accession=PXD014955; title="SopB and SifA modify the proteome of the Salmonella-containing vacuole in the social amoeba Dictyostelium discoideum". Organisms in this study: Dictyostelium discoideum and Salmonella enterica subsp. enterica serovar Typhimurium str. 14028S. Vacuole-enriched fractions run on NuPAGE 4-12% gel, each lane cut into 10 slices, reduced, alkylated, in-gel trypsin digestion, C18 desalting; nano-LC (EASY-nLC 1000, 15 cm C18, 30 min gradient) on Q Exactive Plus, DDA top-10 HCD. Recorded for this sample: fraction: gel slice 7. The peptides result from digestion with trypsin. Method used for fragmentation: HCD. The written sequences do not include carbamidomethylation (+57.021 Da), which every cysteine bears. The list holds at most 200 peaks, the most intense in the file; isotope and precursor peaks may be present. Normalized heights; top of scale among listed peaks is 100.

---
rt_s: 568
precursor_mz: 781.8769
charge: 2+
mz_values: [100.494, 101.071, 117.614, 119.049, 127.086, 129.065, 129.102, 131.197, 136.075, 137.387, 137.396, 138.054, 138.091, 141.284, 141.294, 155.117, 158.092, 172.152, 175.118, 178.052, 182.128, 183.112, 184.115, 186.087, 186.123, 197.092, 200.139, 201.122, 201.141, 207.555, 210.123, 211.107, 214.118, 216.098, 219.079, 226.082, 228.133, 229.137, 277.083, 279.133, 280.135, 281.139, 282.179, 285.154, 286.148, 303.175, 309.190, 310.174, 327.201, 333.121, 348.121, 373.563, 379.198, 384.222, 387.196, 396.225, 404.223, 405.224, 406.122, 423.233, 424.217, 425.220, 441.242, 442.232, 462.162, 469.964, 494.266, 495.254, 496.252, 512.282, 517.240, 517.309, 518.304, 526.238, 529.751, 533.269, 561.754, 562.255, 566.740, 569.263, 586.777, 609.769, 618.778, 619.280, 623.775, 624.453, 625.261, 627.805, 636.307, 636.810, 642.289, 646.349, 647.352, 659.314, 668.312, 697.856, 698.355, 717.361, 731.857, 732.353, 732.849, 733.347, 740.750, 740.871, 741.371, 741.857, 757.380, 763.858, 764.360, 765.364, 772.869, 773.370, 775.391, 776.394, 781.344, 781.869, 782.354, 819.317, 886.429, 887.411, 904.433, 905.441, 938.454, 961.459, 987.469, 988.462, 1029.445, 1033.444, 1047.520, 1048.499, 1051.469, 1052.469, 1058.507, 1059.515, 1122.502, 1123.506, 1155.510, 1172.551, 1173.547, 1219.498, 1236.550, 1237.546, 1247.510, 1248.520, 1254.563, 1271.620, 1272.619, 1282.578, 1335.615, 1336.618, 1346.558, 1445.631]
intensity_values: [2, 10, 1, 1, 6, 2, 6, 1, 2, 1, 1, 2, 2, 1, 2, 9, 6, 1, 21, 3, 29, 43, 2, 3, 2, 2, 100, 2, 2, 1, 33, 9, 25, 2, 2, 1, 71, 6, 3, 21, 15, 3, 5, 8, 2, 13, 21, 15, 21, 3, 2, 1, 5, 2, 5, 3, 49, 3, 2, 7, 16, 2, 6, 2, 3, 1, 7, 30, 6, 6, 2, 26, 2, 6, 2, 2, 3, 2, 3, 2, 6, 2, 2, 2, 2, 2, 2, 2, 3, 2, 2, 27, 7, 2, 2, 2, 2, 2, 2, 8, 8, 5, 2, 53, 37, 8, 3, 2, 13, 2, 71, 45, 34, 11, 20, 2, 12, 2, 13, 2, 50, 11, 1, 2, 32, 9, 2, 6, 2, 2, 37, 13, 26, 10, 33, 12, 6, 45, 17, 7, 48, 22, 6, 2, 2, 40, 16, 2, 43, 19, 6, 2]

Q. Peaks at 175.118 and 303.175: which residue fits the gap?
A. The difference is 128.057, which corresponds to glutamine (Q), residue mass 128.059.

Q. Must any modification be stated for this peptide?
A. Yes. Modification entry: oxidation on M6.

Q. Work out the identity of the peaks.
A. 175.118 [y1], 303.175 [y2], 404.223 [y3], 517.309 [y4], 646.349 [y5], 775.391 [y6], 904.433 [y7], 1051.469 [y8], 526.238 [y8^2+], 1122.502 [y9], 561.754 [y9^2+], 1236.550 [y10], 618.778 [y10^2+], 1335.615 [y11], 668.312 [y11^2+], 228.133 [b2], 327.201 [b3], 441.242 [b4], 512.282 [b5], 659.314 [b6], 158.092 [y1-17], 286.148 [y2-17], 387.196 [y3-17], 757.380 [y6-18], 379.198 [y6-18^2+], 886.429 [y7-18], 887.411 [y7-17], 987.469 [y8-64], 1058.507 [y9-64], 1172.551 [y10-64], 586.777 [y10-64^2+], 609.769 [y10-18^2+], 1271.620 [y11-64], 210.123 [b2-18], 211.107 [b2-17], 309.190 [b3-18], 310.174 [b3-17], 423.233 [b4-18], 424.217 [b4-17], 494.266 [b5-18], 495.254 [b5-17], 642.289 [b6-17], 101.071 [a1], 200.139 [a2], 772.869 [precursor-18^2+], 186.087 [int(NA)], 186.123 [int(VN-28)], 214.118 [int(VN)], 219.079 [int(AM[Oxidation])], 277.083 [int(M[Oxidation]E)], 285.154 [int(VNA)], 333.121 [int(NAM[Oxidation])], 348.121 [int(AM[Oxidation]E)], 384.222 [int(VVNA)], 462.162 [int(NAM[Oxidation]E)], 201.141 [a2 isotope], 229.137 [b2 isotope], 405.224 [y3 isotope], 425.220 [b4-17 isotope], 562.255 [y9^2+ isotope], 619.280 [y10^2+ isotope], 647.352 [y5 isotope], 773.370 [precursor-18^2+ isotope], 776.394 [y6 isotope], 905.441 [y7 isotope], 1052.469 [y8 isotope], 1059.515 [y9-64 isotope], 1123.506 [y9 isotope], 1173.547 [y10-64 isotope], 1237.546 [y10 isotope], 1272.619 [y11-64 isotope], 1336.618 [y11 isotope]

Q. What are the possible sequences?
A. QVVNAM[Oxidation]EEEITQR, probability 0.99